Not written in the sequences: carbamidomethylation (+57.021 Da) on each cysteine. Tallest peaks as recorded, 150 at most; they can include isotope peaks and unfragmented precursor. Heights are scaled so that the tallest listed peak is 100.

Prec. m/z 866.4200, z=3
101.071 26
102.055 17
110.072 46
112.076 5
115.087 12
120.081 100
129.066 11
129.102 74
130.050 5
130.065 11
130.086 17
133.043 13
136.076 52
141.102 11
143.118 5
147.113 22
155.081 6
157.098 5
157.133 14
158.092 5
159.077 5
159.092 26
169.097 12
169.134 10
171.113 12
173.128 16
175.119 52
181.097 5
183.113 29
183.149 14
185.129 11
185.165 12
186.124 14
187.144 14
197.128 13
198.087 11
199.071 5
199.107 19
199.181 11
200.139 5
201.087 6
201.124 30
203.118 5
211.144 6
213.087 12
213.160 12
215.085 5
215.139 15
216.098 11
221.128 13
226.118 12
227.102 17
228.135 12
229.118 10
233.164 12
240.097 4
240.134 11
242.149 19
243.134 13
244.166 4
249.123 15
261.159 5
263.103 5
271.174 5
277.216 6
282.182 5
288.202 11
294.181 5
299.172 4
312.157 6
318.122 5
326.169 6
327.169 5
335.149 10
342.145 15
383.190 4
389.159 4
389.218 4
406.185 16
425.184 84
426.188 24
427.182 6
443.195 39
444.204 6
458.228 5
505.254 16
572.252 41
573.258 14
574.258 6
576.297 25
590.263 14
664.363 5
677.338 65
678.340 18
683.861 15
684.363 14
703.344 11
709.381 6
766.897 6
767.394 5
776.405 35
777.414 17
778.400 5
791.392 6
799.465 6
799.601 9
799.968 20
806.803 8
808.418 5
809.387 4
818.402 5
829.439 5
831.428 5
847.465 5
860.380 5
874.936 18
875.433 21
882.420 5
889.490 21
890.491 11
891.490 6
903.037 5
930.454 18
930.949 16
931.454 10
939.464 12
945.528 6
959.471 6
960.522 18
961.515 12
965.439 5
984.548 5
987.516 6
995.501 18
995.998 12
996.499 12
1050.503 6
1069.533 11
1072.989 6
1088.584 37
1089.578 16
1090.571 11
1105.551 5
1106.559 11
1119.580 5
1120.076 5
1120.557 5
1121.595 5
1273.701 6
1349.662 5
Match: CVVTFLQ[+0.9840]SEDGSGKGAALVTAVACR (confidence 80%) / CVVTFLQSEDGSGKGAALVTAVACR with an M+1 precursor (confidence 10%)
Species: Homo sapiens
Ions assigned (top candidate): F immonium at 120.081 | y(6)+ at 677.338 | y(1)+ at 175.119 | y(11)+ at 1088.584 | y(7)+ at 776.405 | y(5)+ at 576.297 | y(8)+ at 889.490 | y(18)++ M+1 at 875.433 | int(AVA) at 242.149 | y(6)+ M+1 at 678.340 | y(9)+ at 960.522 | y(19)-H2O++ at 930.454 | y(18)++ at 874.936 | E immonium at 102.055 | y(7)+ M+1 at 777.414 | y(4)+ at 505.254 | y(19)-H2O++ M+1 at 930.949 | y(3)+ at 406.185 | a(1)+ at 133.043 | y(19)++ at 939.464 | y(8)+ M+1 at 890.491 | y(21)++ at 1069.533 | y(2)+ at 335.149 | y(19)-H2O++ M+2 at 931.454 | y(13)+ at 1273.701 | y(8)+ M+2 at 891.490 | y(15)++ at 709.381 | y(16)++ at 766.897 | y(17)++ at 831.428 | y(1)-NH3+ at 158.092 | y(2)-NH3+ at 318.122 | y(16)++ M+1 at 767.394 | y(3)-NH3+ at 389.159

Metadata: The sample analysed here came from Homo sapiens. Sample conditions: material: peripheral blood mononuclear cells; treatment: inflammatory stimulation plus dexamethasone; extract: cytoplasmic proteins. The proteins were cleaved with trypsin. Fragmented by HCD.